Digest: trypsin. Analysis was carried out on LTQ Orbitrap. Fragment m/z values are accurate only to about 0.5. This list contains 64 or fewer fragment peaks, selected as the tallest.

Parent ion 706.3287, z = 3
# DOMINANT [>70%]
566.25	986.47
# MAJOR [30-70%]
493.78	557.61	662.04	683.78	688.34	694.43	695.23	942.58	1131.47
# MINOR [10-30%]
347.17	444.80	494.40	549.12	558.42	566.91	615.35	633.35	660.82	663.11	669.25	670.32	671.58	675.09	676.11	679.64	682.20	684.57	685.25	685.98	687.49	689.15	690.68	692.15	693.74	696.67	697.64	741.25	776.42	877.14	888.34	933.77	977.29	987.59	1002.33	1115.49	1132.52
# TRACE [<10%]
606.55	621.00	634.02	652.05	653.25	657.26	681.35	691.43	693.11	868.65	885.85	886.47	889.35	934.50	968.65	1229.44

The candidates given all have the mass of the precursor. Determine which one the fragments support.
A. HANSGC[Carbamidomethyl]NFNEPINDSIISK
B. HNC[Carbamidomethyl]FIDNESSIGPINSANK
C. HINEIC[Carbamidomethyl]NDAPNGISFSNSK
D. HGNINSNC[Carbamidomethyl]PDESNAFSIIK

Answer: A
Per candidate, the matched b and y ions number 19 for A, 2 for B, 7 for C and 2 for D.

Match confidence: very high
Peak annotations:
  347.17 y(3)
  662.04 y(6)
  776.42 y(7)
  986.47 y(9)
  493.78 y(9)++
  1115.49 y(10)
  1229.44 y(11)
  741.25 b(7)
  888.34 b(8)
  444.80 b(8)++
  1002.33 b(9)
  1131.47 b(10)
  566.25 b(10)++
  671.58 b(12)++
  885.85 b(16)++
  942.58 b(17)++
  968.65 y(9)-H2O
  663.11 y(6) iso1
  987.59 y(9) iso1
  1132.52 b(10) iso1